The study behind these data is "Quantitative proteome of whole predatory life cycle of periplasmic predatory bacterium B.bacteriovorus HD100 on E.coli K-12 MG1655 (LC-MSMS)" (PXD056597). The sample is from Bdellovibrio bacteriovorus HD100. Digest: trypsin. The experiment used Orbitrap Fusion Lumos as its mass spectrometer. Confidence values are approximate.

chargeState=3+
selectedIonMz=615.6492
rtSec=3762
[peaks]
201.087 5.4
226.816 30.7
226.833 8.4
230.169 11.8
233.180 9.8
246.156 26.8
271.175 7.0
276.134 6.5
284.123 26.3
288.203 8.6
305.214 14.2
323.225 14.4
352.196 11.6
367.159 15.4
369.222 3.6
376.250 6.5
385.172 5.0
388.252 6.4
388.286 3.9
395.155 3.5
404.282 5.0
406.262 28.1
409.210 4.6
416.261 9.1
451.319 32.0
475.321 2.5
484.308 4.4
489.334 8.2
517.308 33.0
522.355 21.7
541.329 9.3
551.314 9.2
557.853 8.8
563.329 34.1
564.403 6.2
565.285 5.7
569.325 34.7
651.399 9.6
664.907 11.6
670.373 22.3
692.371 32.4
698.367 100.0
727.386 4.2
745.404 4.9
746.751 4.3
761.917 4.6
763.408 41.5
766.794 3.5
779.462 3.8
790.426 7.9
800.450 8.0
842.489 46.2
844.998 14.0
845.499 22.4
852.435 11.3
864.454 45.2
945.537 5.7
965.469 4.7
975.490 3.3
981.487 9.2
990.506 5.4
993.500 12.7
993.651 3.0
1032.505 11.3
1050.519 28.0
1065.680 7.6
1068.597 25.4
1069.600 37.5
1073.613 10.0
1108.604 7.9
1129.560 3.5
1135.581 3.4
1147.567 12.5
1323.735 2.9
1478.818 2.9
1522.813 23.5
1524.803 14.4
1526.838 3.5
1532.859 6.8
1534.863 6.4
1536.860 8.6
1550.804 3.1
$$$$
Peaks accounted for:
mz,ion
288.20,y2
416.26,y3
563.33,y4
692.37,y5
763.41,y6
864.45,y7
993.50,y8
1050.52,y9
1147.57,y10
406.26,b1
569.33,b2
698.37,b3
852.44,b5
981.49,b6
271.18,y2-NH3
745.40,y6-H2O
975.49,y8-H2O
1032.51,y9-H2O
1129.56,y10-H2O
565.29,y10-H2O++
551.31,b2-H2O
541.33,a2
670.37,a3
201.09,internal-AE
276.13,internal-FQ
284.12,internal-EPG
385.17,internal-PGET
305.21,whole tag
Best hit: (tmtpro)-TYEPGETAEFQLR
Est. probability: 0.99
Also possible: -
PTMs: a TMTpro tag on the N-terminus
Mass error: -1.0 ppm
Intensity explained: 47%
Protein match: Putative lipoprotein (Bd0296, Q6MR05)
Taxon: Bdellovibrio bacteriovorus
Measured neutral mass: 1843.926 Da
Order not shown by the fragments: L12-R13